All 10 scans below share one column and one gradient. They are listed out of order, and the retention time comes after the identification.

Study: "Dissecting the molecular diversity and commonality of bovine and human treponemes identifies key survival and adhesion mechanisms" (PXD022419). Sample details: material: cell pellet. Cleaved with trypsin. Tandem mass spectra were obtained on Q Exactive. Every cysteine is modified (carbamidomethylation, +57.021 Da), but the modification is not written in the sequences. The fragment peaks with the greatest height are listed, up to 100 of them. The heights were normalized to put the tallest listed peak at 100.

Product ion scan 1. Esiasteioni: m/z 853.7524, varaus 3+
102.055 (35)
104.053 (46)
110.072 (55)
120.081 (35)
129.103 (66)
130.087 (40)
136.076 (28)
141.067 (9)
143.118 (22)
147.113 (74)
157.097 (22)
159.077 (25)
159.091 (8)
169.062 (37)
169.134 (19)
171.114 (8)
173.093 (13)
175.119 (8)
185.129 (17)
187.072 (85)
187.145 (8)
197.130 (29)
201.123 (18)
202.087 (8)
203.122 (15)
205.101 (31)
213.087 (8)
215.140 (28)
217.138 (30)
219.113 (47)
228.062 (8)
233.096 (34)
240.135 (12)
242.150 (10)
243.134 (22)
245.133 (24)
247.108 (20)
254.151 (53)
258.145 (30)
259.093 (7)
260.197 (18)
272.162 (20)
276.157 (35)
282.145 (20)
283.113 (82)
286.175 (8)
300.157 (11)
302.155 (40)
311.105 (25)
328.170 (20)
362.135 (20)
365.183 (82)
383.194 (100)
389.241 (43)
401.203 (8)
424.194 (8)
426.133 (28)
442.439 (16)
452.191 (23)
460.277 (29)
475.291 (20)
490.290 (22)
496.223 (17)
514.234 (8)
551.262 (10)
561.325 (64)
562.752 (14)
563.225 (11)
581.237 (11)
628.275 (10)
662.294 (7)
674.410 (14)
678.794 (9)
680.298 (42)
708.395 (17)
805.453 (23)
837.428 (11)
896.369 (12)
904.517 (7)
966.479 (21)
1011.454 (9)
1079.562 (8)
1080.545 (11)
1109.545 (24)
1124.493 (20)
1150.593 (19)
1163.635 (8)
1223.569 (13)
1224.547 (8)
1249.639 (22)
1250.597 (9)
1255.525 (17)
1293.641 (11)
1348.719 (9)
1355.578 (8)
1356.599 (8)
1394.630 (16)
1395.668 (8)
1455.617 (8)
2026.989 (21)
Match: EGITMVEGGAHEVSEEVMLTALEK [high]
Fragment ions:
a1: 102.06
Imm-M: 104.05
Imm-H: 110.07
y1-H2O: 129.10
y1-NH3: 130.09
y1: 147.11
a2: 159.08
b2-H2O: 169.06
b2: 187.07
y2-H2O: 258.15
a3: 272.16
y2: 276.16
b3-H2O: 282.15
int(LTA): 286.18
b3: 300.16
b4-H2O: 383.19
y3: 389.24
b4: 401.20
y4: 460.28
b5-H2O: 514.23
y5: 561.33
y6: 674.41
y7: 805.45
y8: 904.52
y11: 1249.64
y12: 1348.72
RT: 66.9 min

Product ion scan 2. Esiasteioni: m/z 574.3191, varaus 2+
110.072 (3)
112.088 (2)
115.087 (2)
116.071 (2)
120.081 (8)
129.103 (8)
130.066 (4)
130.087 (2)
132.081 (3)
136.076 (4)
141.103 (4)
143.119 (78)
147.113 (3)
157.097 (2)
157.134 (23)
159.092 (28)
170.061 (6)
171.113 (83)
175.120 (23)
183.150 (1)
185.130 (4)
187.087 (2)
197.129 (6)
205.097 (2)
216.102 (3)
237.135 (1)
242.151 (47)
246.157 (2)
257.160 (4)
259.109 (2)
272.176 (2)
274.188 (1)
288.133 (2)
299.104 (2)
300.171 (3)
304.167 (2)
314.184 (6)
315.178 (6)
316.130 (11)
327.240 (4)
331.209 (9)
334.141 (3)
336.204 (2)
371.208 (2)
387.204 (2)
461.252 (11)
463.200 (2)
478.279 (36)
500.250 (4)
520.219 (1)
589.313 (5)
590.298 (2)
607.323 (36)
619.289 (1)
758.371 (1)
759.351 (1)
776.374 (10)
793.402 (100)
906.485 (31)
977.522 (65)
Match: AVAIWEFGVR [high]
Fragment ions:
Imm-R-NH3: 112.09
Imm-F: 120.08
int(GV-CO): 129.10
a2: 143.12
int(GV): 157.10
int(AI-CO): 157.13
Imm-W: 159.09
b2: 171.11
y1: 175.12
int(AI): 185.13
int(FG): 205.10
b3: 242.15
y2-NH3: 257.16
int(IW-CO): 272.18
y2: 274.19
int(WE-CO): 288.13
int(IW): 300.17
y5++: 304.17
y3-NH3: 314.18
int(WE): 316.13
y3: 331.21
int(EFG): 334.14
int(AIW): 371.21
y4-NH3: 461.25
int(WEF): 463.20
y4: 478.28
int(AIWE): 500.25
int(WEFG): 520.22
y5-H2O: 589.31
y5-NH3: 590.30
y5: 607.32
y6-NH3: 776.37
y6: 793.40
y7: 906.49
y8: 977.52
RT: 62.1 min

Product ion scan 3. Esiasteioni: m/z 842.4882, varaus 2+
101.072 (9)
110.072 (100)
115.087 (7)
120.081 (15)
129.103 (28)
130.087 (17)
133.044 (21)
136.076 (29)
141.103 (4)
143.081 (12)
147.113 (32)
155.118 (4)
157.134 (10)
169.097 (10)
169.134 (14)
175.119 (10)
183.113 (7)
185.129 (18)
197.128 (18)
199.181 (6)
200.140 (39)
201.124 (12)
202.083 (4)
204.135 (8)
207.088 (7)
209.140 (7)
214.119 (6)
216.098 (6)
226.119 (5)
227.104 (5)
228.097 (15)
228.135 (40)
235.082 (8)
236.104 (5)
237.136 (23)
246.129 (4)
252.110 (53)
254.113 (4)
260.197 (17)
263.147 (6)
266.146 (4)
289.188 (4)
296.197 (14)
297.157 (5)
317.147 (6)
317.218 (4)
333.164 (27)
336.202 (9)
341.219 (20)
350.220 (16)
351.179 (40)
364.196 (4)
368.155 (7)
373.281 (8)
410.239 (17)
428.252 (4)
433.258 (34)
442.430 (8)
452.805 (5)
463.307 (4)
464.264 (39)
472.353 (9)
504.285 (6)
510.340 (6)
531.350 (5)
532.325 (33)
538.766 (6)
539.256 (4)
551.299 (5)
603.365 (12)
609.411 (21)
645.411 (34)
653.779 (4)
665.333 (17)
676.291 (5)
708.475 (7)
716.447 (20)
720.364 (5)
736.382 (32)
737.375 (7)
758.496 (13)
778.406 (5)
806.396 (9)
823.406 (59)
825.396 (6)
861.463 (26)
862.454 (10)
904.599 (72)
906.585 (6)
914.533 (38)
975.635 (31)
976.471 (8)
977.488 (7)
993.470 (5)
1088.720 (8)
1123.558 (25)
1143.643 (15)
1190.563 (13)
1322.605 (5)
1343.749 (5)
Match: NLISITQPATNTLLGK [high]
Fragment ions:
Imm-Q: 101.07
y1-H2O: 129.10
y1-NH3: 130.09
y1: 147.11
a2: 200.14
y2: 204.14
b2: 228.14
y3: 317.22
b3: 341.22
b4-H2O: 410.24
b4: 428.25
y5: 531.35
y9: 914.53
y11: 1143.64
y13: 1343.75
RT: 60.6 min

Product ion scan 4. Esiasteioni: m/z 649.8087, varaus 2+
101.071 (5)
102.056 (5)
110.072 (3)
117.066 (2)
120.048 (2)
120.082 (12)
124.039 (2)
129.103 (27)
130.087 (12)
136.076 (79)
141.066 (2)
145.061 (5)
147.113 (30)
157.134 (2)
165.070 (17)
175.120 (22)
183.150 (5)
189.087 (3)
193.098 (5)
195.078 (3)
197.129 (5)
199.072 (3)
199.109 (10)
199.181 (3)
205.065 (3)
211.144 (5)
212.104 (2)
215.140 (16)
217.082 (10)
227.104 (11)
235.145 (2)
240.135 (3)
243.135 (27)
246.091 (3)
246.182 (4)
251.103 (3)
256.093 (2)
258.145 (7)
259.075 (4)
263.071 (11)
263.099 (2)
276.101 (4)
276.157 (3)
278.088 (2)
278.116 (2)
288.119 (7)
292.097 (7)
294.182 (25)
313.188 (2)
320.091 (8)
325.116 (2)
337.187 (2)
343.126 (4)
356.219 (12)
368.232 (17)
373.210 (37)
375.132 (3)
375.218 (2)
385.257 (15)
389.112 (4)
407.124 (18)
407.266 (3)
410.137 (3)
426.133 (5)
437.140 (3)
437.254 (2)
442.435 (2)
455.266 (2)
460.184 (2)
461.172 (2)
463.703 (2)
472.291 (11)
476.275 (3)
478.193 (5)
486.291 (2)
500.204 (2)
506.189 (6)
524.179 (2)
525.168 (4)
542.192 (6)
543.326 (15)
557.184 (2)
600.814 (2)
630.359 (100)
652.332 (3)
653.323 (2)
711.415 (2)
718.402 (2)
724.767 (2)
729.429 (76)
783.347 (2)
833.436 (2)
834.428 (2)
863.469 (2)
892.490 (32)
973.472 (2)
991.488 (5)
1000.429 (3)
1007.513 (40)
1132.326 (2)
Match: SGM(ox)DYVSASPLR [high]
Fragment ions:
a2: 117.07
Imm-Y: 136.08
b2: 145.06
y1: 175.12
int(PL-CO): 183.15
int(GM(ox)): 205.07
int(PL): 211.14
int(VSA-H2O): 240.14
int(VSA): 258.15
int(M(ox)D): 263.07
b3: 292.10
int(GM(ox)D): 320.09
b4-CH4SO: 343.13
y3-NH3: 368.23
y3: 385.26
b4-H2O: 389.11
b4: 407.12
int(M(ox)DY): 426.13
y4-NH3: 455.27
y4: 472.29
b5-CH4SO: 506.19
y5: 543.33
y6: 630.36
y7-H2O: 711.42
y7: 729.43
y8: 892.49
y9: 1007.51
RT: 38.4 min

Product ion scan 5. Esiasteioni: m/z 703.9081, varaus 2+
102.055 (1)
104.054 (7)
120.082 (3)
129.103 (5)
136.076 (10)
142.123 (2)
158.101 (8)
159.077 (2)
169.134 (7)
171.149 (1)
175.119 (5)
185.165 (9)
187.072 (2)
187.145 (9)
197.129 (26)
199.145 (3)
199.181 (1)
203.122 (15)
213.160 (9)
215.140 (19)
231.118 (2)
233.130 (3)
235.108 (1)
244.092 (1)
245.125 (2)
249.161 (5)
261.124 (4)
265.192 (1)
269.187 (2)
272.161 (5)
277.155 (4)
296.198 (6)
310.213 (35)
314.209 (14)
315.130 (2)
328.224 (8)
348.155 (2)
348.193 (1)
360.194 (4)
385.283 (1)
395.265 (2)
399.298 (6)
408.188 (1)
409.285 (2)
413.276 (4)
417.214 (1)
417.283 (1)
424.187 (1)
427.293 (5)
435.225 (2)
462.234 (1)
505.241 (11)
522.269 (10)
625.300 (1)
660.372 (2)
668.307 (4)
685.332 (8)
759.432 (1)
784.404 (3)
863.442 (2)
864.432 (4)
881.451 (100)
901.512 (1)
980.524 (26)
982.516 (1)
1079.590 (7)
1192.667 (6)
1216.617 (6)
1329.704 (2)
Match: ITLVVPVYPYSR [high]
Fragment ions:
Imm-Y: 136.08
int(VV-CO): 171.15
y1: 175.12
int(LV-CO): 185.17
a2: 187.15
b2-H2O: 197.13
int(VV): 199.15
int(LV): 213.16
b2: 215.14
int(YP-CO): 233.13
y2-NH3: 245.13
int(YP): 261.12
int(VVP): 296.20
b3-H2O: 310.21
int(TLV): 314.21
b3: 328.22
int(PYS): 348.16
int(PVY): 360.19
int(VVPV): 395.27
a4: 399.30
y3-NH3: 408.19
b4-H2O: 409.29
int(TLVV): 413.28
int(YPY): 424.19
b4: 427.29
y4-NH3: 505.24
y4: 522.27
y5-NH3: 668.31
y5: 685.33
y6: 784.40
y7-H2O: 863.44
y7-NH3: 864.43
y7: 881.45
y8: 980.52
y9: 1079.59
y10: 1192.67
Further peaks fit a co-eluting peptide: MVSALYLIGEEAAVNEAAKK (3+, m/z 703.04): b2 231.12, y4 417.28, y6 660.37, y9 901.51, y12 1216.62, y13 1329.70
RT: 62.0 min

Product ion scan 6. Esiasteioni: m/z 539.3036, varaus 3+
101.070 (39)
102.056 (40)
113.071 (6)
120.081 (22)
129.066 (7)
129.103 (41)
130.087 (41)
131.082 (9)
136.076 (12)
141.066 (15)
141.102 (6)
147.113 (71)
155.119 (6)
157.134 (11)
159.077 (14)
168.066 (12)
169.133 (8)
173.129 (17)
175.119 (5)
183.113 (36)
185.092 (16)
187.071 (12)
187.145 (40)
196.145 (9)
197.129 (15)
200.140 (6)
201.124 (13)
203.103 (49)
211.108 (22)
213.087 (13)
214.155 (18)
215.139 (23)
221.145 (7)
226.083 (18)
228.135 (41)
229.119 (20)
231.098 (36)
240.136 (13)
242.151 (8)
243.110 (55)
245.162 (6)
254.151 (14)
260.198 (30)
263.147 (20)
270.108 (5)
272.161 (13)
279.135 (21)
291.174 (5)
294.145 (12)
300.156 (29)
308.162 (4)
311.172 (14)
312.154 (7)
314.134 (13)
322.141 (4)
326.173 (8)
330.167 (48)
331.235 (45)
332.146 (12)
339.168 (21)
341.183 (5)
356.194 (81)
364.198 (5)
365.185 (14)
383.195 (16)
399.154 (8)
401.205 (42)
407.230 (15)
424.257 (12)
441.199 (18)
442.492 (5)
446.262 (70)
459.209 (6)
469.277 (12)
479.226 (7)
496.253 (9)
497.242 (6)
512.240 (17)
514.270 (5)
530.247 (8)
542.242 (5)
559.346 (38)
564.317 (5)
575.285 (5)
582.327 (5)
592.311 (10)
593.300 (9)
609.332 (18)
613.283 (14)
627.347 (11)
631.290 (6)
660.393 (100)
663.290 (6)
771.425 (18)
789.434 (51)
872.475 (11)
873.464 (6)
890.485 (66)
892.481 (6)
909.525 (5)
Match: LNQIGTVTETIDAIK [high]
Fragment ions:
Imm-Q: 101.07
Imm-E: 102.06
y1-H2O: 129.10
y1-NH3: 130.09
y1: 147.11
a2: 200.14
b2-NH3: 211.11
b2: 228.14
int(IGT-H2O): 254.15
y2: 260.20
int(IGT): 272.16
int(IDA): 300.16
int(VTE-H2O): 312.15
int(TET-H2O): 314.13
int(VTE): 330.17
y3: 331.24
int(TET): 332.15
b3-NH3: 339.17
b3: 356.19
int(TIDA): 401.21
y4: 446.26
int(ETID): 459.21
b4: 469.28
y5: 559.35
b6-H2O: 609.33
b6: 627.35
y6: 660.39
y7-H2O: 771.43
y7: 789.43
y8-H2O: 872.48
y8-NH3: 873.46
y8: 890.49
RT: 57.9 min

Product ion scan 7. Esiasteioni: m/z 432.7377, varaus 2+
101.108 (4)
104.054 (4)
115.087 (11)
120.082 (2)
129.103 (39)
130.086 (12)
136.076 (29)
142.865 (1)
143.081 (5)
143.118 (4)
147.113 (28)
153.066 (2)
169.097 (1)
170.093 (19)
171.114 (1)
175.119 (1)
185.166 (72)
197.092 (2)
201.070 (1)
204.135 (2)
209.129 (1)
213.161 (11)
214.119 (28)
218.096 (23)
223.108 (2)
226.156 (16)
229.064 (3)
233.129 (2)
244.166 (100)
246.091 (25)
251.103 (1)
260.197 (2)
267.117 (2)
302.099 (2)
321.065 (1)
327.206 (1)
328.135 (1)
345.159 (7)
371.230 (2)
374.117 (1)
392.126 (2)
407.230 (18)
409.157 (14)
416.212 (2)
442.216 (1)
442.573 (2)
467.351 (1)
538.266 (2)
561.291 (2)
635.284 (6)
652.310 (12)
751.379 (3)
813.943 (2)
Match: LVNMYPK [high]
Fragment ions:
Imm-K: 101.11
Imm-M: 104.05
y1-H2O: 129.10
y1-NH3: 130.09
Imm-Y: 136.08
y1: 147.11
a2: 185.17
b2: 213.16
int(VN): 214.12
int(NM-CO): 218.10
y2-H2O: 226.16
y2: 244.17
int(NM): 246.09
b3: 327.21
int(VNM): 345.16
y3: 407.23
int(NMY): 409.16
y4: 538.27
y5-NH3: 635.28
y5: 652.31
y6: 751.38
RT: 32.7 min

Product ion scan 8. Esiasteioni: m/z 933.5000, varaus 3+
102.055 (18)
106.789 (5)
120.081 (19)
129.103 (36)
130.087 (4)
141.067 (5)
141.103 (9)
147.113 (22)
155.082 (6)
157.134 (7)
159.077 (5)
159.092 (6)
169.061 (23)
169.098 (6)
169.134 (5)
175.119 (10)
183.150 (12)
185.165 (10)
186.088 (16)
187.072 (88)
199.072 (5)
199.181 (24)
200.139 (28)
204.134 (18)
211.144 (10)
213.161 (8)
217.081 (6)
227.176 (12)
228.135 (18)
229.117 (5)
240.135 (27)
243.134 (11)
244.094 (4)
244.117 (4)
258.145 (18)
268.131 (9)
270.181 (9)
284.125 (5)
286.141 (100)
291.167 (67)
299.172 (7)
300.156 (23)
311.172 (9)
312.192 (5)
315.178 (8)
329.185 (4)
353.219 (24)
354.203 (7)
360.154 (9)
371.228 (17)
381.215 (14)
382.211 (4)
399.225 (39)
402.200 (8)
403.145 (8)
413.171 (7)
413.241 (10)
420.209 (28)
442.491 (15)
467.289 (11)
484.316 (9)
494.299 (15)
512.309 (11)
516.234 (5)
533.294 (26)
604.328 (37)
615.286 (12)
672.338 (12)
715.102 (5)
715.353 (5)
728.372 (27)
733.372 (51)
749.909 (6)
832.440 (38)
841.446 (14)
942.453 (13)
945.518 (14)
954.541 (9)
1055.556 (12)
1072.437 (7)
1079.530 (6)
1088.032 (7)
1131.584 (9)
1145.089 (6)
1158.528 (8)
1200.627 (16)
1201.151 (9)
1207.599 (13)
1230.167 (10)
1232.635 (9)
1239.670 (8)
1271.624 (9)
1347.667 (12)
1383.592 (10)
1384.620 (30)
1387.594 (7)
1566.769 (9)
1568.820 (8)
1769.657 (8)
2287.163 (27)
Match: EGVILINTGRGELVDTDALVEALESGK [high]
Fragment ions:
a1: 102.06
y1-H2O: 129.10
y1-NH3: 130.09
y1: 147.11
a2: 159.08
b2-H2O: 169.06
int(VI-CO): 185.17
b2: 187.07
int(DT-H2O): 199.07
int(IL-CO): 199.18
int(IN-CO): 200.14
y2: 204.13
int(VI): 213.16
int(DT): 217.08
int(IL): 227.18
int(IN): 228.14
int(VE): 229.12
int(EL): 243.13
a3: 258.15
b3-H2O: 268.13
int(GVI): 270.18
b3: 286.14
y3: 291.17
int(GEL): 300.16
int(INT-H2O): 311.17
int(TGR): 315.18
int(INT): 329.19
a4: 371.23
b4-H2O: 381.22
b4: 399.23
y4-H2O: 402.20
int(DTDA): 403.15
int(ALVE): 413.24
y4: 420.21
a5: 484.32
b5-H2O: 494.30
b5: 512.31
y5: 533.29
y6: 604.33
y7-H2O: 715.35
y7: 733.37
y8: 832.44
y9: 945.52
y11: 1131.58
y23++: 1200.63
y12: 1232.64
b12: 1239.67
y13: 1347.67
y22: 2287.16
RT: 76.1 min

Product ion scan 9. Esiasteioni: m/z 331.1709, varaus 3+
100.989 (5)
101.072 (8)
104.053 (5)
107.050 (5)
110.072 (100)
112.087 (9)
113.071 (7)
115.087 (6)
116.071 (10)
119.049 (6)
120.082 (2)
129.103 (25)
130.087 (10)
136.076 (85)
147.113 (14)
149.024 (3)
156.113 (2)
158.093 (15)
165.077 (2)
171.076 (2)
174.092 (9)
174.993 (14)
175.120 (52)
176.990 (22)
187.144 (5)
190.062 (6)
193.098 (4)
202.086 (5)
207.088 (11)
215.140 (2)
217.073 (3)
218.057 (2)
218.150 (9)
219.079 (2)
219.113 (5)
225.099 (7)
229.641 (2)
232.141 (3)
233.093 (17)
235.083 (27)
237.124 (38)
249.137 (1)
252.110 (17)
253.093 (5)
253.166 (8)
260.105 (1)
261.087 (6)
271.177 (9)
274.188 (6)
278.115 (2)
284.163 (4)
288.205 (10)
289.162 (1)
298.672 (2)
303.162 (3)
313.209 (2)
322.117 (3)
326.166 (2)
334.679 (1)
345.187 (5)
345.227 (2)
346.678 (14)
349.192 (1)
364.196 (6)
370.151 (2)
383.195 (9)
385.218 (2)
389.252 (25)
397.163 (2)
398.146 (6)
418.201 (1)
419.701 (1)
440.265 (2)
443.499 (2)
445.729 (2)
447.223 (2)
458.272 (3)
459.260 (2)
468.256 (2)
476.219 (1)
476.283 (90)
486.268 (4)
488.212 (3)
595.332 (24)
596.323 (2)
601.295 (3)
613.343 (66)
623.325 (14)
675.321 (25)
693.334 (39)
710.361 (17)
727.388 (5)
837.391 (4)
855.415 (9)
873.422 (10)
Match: TYNHSTLR [high]
Fragment ions:
Imm-H: 110.07
Imm-R-NH3: 112.09
Imm-Y: 136.08
y1-NH3: 158.09
y1: 175.12
int(TL-CO): 187.14
int(HS-H2O): 207.09
int(TL): 215.14
int(HS): 225.10
y4-H2O++: 229.64
a2: 237.12
int(NH): 252.11
y2-NH3: 271.18
int(YN): 278.12
y2: 288.21
y6++: 364.20
y3: 389.25
y7++: 445.73
y4-H2O: 458.27
y4-NH3: 459.26
y4: 476.28
y5-H2O: 595.33
y5-NH3: 596.32
y5: 613.34
y6-NH3: 710.36
y6: 727.39
y7-NH3: 873.42
RT: 16.1 min

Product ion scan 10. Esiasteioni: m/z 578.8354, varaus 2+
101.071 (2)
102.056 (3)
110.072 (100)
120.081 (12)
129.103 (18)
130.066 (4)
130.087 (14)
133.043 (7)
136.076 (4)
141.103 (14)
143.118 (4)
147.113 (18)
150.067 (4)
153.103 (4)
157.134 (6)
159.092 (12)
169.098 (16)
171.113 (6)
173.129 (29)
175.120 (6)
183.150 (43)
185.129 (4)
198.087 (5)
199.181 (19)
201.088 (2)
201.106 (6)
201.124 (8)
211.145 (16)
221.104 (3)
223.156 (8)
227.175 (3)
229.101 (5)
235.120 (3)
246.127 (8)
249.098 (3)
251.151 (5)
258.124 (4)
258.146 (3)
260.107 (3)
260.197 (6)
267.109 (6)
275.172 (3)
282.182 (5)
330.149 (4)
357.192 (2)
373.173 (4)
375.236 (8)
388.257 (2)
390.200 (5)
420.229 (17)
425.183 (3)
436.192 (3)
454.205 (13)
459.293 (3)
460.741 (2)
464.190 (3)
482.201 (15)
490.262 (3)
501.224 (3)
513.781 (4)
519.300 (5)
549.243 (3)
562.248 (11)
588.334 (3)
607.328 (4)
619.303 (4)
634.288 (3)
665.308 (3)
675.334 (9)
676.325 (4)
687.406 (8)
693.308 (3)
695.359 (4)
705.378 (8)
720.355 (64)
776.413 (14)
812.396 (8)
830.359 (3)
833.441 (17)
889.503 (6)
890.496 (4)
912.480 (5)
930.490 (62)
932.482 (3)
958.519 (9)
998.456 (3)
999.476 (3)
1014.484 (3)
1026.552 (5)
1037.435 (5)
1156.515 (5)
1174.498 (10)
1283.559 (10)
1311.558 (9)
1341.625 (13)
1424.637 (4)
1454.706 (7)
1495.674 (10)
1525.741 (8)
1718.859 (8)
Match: LIPITEDSLR [high]
Fragment ions:
Imm-E: 102.06
y1: 175.12
a2: 199.18
b2: 227.18
y3: 375.24
y4: 490.26
y9-NH3++: 513.78
y5: 619.30
y6: 720.36
y7: 833.44
y8-H2O: 912.48
y8: 930.49
y9-NH3: 1026.55
Further peaks fit a co-eluting peptide: SLDGVVEAIQK (2+, m/z 579.82): y1 147.11, b2 201.12, y2 275.17, b4 373.17, y3 388.26, y4 459.29, y5 588.33, y6 687.41, y9 958.52
RT: 48.4 min